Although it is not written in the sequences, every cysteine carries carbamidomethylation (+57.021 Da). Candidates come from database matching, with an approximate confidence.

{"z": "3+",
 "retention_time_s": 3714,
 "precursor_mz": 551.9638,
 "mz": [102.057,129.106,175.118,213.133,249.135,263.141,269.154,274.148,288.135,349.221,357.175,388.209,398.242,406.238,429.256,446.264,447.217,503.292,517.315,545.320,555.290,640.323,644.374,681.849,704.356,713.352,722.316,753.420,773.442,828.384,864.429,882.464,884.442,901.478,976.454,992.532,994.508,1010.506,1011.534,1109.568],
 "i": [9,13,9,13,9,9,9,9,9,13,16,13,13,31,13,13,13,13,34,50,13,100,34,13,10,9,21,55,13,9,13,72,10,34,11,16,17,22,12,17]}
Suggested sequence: LGFAGVVQEISFGTTK (good)
Mods: none
Molecular formula: C76H120N18O23
Backbone bonds with an ion: 7 of 15
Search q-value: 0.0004
Order not shown by the fragments: L1-V6, S11-F12, T14-K16
Peak labels: 102.057 is E immonium, 129.106 is y1-H2O, 349.221 is y3, 357.175 is internal VQE, 388.209 is y4-H2O, 406.238 is y4, 517.315 is a6, 545.320 is b6, 555.290 is y10²⁺, 640.323 is y6, 644.374 is b7, 753.420 is y7, 864.429 is y8-H2O, 882.464 is y8, 884.442 is b9-NH3, 901.478 is b9, 992.532 is y9-H2O, 1010.506 is y9, 1109.568 is y10

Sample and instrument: Proteins were proteolysed with trypsin.